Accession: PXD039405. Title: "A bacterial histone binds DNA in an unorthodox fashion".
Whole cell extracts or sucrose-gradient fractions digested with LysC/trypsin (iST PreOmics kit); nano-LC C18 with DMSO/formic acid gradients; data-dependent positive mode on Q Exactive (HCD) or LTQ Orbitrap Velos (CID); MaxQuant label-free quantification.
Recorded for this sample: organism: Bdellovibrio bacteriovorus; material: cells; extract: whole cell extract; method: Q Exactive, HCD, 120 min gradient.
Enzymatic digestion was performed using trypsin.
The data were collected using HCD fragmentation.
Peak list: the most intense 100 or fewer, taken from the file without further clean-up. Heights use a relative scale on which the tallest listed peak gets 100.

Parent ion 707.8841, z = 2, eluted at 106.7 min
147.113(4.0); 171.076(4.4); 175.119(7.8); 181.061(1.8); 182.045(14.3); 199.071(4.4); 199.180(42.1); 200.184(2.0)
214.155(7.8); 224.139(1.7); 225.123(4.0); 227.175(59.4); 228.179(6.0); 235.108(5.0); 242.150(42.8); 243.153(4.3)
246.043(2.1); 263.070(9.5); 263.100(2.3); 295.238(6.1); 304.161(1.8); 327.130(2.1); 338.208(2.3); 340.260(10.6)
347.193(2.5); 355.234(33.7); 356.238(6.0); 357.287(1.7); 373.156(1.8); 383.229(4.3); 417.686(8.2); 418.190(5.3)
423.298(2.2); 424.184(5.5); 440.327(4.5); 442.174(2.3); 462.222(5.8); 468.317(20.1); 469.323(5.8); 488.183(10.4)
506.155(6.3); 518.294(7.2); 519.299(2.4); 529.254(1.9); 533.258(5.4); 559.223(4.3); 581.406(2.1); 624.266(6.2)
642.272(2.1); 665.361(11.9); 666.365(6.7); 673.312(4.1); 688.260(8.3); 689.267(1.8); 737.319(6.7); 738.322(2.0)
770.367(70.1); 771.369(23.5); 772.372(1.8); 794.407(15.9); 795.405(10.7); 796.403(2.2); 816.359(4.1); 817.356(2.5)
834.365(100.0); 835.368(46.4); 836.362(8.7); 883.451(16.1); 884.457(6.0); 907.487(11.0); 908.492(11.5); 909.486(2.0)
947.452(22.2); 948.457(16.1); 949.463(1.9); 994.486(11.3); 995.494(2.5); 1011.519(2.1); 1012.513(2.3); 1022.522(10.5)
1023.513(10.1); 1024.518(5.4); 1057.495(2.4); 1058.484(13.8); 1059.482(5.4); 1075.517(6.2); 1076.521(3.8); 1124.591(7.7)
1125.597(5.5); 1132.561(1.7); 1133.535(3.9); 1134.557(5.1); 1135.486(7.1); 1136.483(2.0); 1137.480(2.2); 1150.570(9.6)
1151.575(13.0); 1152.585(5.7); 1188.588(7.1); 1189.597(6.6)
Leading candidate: ILIQLPGM[Oxidation]ADAEK (prob. 99%)
Theoretical neutral mass: 1413.7538 Da; Mass error: -0.1 ppm; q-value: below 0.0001; Source protein: Protein translocase subunit SecD (secD, Q6MKZ2); Taxon: Bdellovibrio bacteriovorus; Neutral mass: 1413.754 Da
Ion assignments: y1 147.11; a2 199.18; a2 M+1 200.18; internal IQ-CO 214.16; b2 227.18; b2 M+1 228.18; internal IQ 242.15; internal IQ M+1 243.15; b3 340.26; y3 347.19; internal LIQ 355.23; internal LIQ M+1 356.24; internal PGM[Oxidation]A 373.16; y8 2+ 417.69; y8 2+ M+1 418.19; a4 440.33; y4 462.22; b4 468.32; b4 M+1 469.32; internal PGM[Oxidation]AD 488.18; y10-H2O 2+ 529.25; y5 533.26; b5 581.41; y7-CH4SO 673.31; y7 737.32; y7 M+1 738.32; y8-CH4SO 770.37; y8-CH4SO M+1 771.37; y8-CH4SO M+2 772.37; y8-H2O 816.36; y8-H2O M+1 817.36; y8 834.37; y8 M+1 835.37; y9-CH4SO 883.45; y9-CH4SO M+1 884.46; y9 947.45; y9 M+1 948.46; y9 M+2 949.46; y10-H2O 1057.50; y10-NH3 1058.48; y10-NH3 M+1 1059.48; y10 1075.52; y10 M+1 1076.52; y11-CH4SO 1124.59; y11-CH4SO M+1 1125.60; y11 1188.59; y11 M+1 1189.60
Further peaks fit a co-eluting peptide: DM[Oxidation]QDIEFTIER (2+), giving y1 175.12; b2 263.07; y2 304.16; b4 506.16; y4 518.29; y5 665.36; y6 794.41; y7 907.49; y8 1022.52; y9 1150.57